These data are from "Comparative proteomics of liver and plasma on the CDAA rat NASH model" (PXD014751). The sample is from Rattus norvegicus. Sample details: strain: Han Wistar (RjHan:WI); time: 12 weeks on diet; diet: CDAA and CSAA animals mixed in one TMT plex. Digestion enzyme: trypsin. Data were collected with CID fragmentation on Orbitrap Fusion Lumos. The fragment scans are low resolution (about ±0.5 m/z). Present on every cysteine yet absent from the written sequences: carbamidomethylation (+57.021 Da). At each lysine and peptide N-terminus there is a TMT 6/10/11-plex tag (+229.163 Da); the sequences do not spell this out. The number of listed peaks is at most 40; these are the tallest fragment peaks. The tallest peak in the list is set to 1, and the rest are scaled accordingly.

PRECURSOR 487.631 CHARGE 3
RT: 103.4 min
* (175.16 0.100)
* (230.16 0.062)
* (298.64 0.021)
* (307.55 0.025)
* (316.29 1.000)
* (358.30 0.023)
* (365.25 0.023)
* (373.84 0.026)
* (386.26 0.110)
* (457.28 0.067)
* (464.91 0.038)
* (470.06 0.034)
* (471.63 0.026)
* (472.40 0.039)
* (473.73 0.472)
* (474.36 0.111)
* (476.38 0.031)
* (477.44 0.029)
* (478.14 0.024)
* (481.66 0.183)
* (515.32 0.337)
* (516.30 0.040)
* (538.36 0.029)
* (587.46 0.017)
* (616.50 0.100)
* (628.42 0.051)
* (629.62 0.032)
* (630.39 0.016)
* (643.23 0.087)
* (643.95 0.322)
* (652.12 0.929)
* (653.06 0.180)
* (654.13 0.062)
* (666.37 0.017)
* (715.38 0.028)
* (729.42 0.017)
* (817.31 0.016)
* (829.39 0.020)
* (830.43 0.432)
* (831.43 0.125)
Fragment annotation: y6+++ or y3++ = 316.29; y6++ = 473.73; b6 = 830.43; b3 = 515.32; b8++ = 643.95; precursor-H2O+++ = 481.66; b6 isotope = 831.43; b2 = 386.26; y1 = 175.16; b4 = 628.42; b3 isotope = 516.30; y6-H2O++ = 464.91; y7++ = 538.36; b5 = 715.38; y4++ = 373.84
Best hit: GVELSDVKR
Estimated probability: 99%
Modified residues: only the fixed ones
Chemical formula: C58[13C]8H115N15[15N]2O19
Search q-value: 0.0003